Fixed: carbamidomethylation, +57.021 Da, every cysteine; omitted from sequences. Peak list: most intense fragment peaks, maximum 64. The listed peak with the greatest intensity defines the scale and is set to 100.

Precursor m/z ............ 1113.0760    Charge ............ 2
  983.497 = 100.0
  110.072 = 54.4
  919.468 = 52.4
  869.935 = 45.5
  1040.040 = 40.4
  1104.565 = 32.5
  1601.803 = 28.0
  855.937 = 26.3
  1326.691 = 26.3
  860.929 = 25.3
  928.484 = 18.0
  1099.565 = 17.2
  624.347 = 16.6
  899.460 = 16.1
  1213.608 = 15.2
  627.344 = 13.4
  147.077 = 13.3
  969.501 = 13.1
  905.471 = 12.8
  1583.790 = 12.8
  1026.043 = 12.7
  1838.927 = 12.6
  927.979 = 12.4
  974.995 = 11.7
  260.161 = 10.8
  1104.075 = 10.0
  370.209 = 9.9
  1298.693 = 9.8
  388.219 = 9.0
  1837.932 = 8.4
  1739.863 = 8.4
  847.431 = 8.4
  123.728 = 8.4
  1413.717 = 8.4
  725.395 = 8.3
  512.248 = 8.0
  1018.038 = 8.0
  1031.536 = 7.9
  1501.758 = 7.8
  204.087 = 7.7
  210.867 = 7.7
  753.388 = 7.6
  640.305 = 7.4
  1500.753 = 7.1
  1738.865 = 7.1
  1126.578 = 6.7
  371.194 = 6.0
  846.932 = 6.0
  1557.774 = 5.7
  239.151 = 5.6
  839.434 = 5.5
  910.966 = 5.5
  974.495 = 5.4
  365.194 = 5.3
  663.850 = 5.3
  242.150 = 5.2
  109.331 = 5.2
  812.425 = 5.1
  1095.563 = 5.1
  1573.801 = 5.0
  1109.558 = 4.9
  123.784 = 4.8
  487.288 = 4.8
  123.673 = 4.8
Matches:
1. VRELETEIENISSTHVQLQ: 99%
Mods: none
Elemental formula: C94H157N27O35
Theoretical neutral mass: 2224.1335 Da
Mass error: +1.8 ppm
Share of listed intensity explained: 78%
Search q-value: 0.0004
Protein: Major antigen-like (LOC116302485, A0A6P8ILG1)
Protein positions: 418-436
Observed mass: 2224.137 Da
Termini: one end was not made by the enzyme
Stretches of unproven order: V1-E5, T6-E9
Peak identities:
  983.497 = 100.0 b17(2+)
  110.072 = 54.4 imm H
  919.468 = 52.4 b16(2+)
  869.935 = 45.5 b15(2+)
  1040.040 = 40.4 b18(2+)
  1104.565 = 32.5 parent-NH3(2+)
  1601.803 = 28.0 b14
  855.937 = 26.3 unassigned
  1326.691 = 26.3 b11
  860.929 = 25.3 b15-H2O(2+)
  928.484 = 18.0 unassigned
  1099.565 = 17.2 b9
  624.347 = 16.6 y5
  899.460 = 16.1 y8
  1213.608 = 15.2 b10
  627.344 = 13.4 b5
  147.077 = 13.3 y1
  969.501 = 13.1 unassigned
  905.471 = 12.8 unassigned
  1583.790 = 12.8 b14-H2O
  1026.043 = 12.7 unassigned
  1838.927 = 12.6 b16 13C
  927.979 = 12.4 unassigned
  974.995 = 11.7 b17-H2O(2+) 13C
  260.161 = 10.8 y2
  1104.075 = 10.0 parent-H2O(2+)
  370.209 = 9.9 y3-H2O
  1298.693 = 9.8 a11
  388.219 = 9.0 y3
  1837.932 = 8.4 b16
  1739.863 = 8.4 b15 13C
  847.431 = 8.4 unassigned
  123.728 = 8.4 unassigned
  1413.717 = 8.4 b12
  725.395 = 8.3 y6
  512.248 = 8.0 unassigned
  1018.038 = 8.0 unassigned
  1031.536 = 7.9 b18-NH3(2+)
  1501.758 = 7.8 b13 13C
  204.087 = 7.7 unassigned
  210.867 = 7.7 unassigned
  753.388 = 7.6 unassigned
  640.305 = 7.4 unassigned
  1500.753 = 7.1 b13
  1738.865 = 7.1 b15
  1126.578 = 6.7 y10
  371.194 = 6.0 y3-NH3
  846.932 = 6.0 unassigned
  1557.774 = 5.7 unassigned
  239.151 = 5.6 b2-NH3
  839.434 = 5.5 b7-H2O
  910.966 = 5.5 unassigned
  974.495 = 5.4 b17-H2O(2+)
  365.194 = 5.3 internal HVQ
  663.850 = 5.3 b11(2+)
  242.150 = 5.2 y2-H2O
  109.331 = 5.2 unassigned
  812.425 = 5.1 y7
  1095.563 = 5.1 unassigned
  1573.801 = 5.0 a14
  1109.558 = 4.9 y10-NH3
  123.784 = 4.8 unassigned
  487.288 = 4.8 y4
  123.673 = 4.8 unassigned

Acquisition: Species of origin: Actinia fragacea. Recorded for this sample: extract: SDT buffer protein extract, trypsin digest. Proteolysis: trypsin. Note that the data were acquired on Q Exactive HF with HCD fragmentation.